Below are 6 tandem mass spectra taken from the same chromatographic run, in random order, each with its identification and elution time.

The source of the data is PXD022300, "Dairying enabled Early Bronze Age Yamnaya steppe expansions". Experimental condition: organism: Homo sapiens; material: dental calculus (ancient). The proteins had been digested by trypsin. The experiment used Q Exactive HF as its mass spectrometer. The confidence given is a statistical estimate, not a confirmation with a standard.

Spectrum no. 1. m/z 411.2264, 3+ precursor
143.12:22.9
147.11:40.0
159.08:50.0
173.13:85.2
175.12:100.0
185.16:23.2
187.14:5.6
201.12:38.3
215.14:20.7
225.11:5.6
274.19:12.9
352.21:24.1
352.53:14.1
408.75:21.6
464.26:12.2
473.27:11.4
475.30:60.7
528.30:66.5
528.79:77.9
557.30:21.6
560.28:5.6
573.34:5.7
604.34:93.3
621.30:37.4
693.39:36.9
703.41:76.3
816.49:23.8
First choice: SAQEIVETAKR
Est. probability: 99%
Peak labels:
y_1: 175.12
y_5: 604.34
y_9-NH3^2: 528.79
y_6: 703.41
y_9-H2O^2: 528.30
y_4: 475.30
b_2: 159.08
y_6^2: 352.21
y_7: 816.49
y_7^2: 408.75
y_8-H2O^2: 464.26
y_8^2: 473.27
tR = 16.9 min

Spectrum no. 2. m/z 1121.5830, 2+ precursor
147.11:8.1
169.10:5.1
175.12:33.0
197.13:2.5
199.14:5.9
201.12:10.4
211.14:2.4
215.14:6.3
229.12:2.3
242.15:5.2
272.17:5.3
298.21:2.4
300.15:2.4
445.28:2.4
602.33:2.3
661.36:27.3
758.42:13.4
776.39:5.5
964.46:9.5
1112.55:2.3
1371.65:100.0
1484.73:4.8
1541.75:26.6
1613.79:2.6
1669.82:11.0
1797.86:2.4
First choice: VVVFGAGAGLPYFSTDTVSAQR
Est. probability: 99%
Peak labels:
y_12: 1371.65
y_1: 175.12
y_6: 661.36
y_14: 1541.75
b_9: 758.42
y_16: 1669.82
internal-TV: 201.12
y_9: 964.46
b_2: 199.14
y_7: 776.39
internal-AGL: 242.15
y_13: 1484.73
b_4: 445.28
internal-LP: 211.14
b_3: 298.21
y_18: 1797.86
parent-H2O^2: 1112.55
tR = 66.1 min

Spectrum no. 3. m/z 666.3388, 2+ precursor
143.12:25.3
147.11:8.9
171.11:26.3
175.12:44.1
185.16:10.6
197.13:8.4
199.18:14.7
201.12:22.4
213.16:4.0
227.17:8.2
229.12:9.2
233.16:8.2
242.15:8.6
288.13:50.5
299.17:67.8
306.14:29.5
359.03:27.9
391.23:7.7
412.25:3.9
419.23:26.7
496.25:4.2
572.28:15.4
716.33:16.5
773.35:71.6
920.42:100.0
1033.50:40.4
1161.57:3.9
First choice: AVQLFGGYGYTR
Est. probability: 99%
Peak labels:
y_8: 920.42
y_7: 773.35
b_3: 299.17
y_1: 175.12
y_9: 1033.50
b_2: 171.11
a_2: 143.12
y_6: 716.33
y_10-H2O^2: 572.28
internal-QL: 242.15
y_4: 496.25
b_4: 412.25
y_10: 1161.57
tR = 47.9 min

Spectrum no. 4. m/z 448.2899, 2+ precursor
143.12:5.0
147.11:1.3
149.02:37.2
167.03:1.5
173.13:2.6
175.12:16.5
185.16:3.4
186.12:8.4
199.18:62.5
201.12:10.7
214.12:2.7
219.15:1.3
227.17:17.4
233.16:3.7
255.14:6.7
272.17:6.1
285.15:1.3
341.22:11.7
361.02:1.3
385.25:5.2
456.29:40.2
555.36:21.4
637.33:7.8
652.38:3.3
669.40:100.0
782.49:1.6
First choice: LINVALPR
Est. probability: 99%
Peak labels:
y_6: 669.40
a_2: 199.18
y_4: 456.29
y_5: 555.36
b_2: 227.17
y_1: 175.12
b_3: 341.22
internal-NV-CO: 186.12
y_2-NH3: 255.14
y_2: 272.17
y_3: 385.25
y_6-NH3: 652.38
internal-NV: 214.12
y_7: 782.49
internal-NVA: 285.15
tR = 45.2 min

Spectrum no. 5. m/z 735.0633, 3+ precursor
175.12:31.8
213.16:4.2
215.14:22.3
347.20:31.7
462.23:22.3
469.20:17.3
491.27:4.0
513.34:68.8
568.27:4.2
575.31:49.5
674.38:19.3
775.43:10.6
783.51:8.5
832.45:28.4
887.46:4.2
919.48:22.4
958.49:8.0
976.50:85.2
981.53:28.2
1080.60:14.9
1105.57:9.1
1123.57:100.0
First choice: KITGLPENQVFGSGTVLDTAR
Est. probability: 99%
Peak labels:
y_11: 1123.57
y_10: 976.50
b_5: 513.34
y_5: 575.31
y_1: 175.12
y_3: 347.20
y_8: 832.45
b_9: 981.53
y_9: 919.48
y_4: 462.23
internal-IT: 215.14
y_6: 674.38
internal-PENQ: 469.20
b_10: 1080.60
y_7: 775.43
y_10-H2O: 958.49
internal-VL: 213.16
internal-PENQV: 568.27
b_9^2: 491.27
tR = 54.3 min

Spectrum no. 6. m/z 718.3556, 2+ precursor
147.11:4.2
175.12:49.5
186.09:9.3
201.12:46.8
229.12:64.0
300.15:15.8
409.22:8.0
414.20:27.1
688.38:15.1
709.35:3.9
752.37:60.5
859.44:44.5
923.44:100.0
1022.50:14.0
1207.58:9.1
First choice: VEANVGNPM[Oxidation]VAYR
Est. probability: 99%
Peak labels:
y_8: 923.44
b_2: 229.12
y_6: 752.37
y_1: 175.12
a_2: 201.12
y_8-CH4SO: 859.44
b_4: 414.20
b_3: 300.15
y_6-CH4SO: 688.38
y_9: 1022.50
internal-AN: 186.09
y_11: 1207.58
y_3: 409.22
parent-H2O^2: 709.35
tR = 25.2 min